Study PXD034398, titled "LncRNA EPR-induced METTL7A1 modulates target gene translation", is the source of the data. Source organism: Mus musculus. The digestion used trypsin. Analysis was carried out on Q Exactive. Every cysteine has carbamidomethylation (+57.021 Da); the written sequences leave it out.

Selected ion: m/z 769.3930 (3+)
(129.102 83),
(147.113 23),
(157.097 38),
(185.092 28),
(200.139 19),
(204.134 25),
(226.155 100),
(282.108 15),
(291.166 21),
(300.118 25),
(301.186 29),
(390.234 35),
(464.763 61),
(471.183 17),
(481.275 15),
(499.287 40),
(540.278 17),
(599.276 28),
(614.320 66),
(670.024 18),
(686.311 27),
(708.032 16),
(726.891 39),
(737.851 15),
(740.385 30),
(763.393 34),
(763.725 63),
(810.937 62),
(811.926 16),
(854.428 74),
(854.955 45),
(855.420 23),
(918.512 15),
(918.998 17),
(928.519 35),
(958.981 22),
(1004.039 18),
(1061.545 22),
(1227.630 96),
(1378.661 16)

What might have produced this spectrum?
SPDGNKSPAPKPSDLRPGDVSGK
Certainty: 99%

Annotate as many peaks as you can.
  129.10 y1-H2O
  147.11 y1
  157.10 a2
  185.09 b2
  204.13 y2
  226.16 int. PK
  282.11 b3-H2O
  291.17 y3
  300.12 b3
  390.23 y4
  464.76 y9^2+
  471.18 b5
  540.28 b11^2+
  599.28 b6
  614.32 y12^2+
  686.31 b7
  708.03 y21^3+
  726.89 y14^2+
  740.39 y22^3+
  763.39 prec-H2O^3+
  763.73 prec-NH3^3+
  810.94 y16^2+
  928.52 y9
  958.98 b19^2+
  1004.04 y20^2+
  1061.55 y21^2+
  1227.63 y12
  1378.66 b14